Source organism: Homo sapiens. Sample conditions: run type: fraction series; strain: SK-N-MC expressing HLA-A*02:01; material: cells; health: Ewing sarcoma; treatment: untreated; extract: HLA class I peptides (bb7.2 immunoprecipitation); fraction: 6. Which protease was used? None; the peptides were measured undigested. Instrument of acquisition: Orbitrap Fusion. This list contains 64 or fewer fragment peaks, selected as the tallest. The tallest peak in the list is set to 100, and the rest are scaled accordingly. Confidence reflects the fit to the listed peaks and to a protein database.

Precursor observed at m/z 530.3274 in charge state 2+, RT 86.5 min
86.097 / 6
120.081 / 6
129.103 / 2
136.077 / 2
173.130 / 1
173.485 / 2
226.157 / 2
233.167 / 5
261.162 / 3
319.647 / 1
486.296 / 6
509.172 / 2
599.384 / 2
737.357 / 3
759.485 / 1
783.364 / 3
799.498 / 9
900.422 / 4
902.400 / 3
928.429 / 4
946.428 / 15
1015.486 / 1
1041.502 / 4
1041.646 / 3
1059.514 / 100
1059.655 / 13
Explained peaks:
- 486.30: y4
- 599.38: y5
- 261.16: b2
- 799.50: b7
- 233.17: a2
- 86.10: Imm-L/I
- 120.08: Imm-F
Ranked matches:
* FLSILPKEL - low, 60%
* FISLLPKEL - very low, 35%
I/L variants: identical fragment masses.